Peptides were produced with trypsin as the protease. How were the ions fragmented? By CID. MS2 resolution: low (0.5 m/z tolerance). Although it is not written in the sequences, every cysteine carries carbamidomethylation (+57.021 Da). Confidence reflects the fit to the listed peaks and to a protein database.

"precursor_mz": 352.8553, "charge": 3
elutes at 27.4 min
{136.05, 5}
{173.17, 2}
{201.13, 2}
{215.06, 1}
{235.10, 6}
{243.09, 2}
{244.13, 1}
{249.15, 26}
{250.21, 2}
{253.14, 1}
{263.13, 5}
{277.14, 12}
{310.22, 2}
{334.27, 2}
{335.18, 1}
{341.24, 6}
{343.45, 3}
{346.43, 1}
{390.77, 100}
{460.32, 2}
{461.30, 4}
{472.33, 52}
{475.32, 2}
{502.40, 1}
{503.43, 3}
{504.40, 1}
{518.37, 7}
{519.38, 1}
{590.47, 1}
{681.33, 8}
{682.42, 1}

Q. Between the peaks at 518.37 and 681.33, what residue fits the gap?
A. The residue mass of tyrosine (Y) is 163.06, which matches the gap of 162.96.

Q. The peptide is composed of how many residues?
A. It has 8 residues.

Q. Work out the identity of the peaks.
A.
immonium Y 136.05
a2 249.15
b2 277.14
y2 310.22
y5++ 341.24
y6++ 390.77
y7++ 472.33
y4 518.37
y4 isotope 519.38
y5 681.33
y5 isotope 682.42

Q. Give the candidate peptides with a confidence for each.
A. {"LYVYAHYK": "very high"}

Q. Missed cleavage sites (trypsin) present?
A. Missed sites: 0.

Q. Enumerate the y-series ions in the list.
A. y2, y4, y5, y6 and y7.

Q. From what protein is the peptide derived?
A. Ribonucleoside-diphosphate reductase (nrdE, A0A0H3KF30), residues 688 to 695.

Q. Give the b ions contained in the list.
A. b2.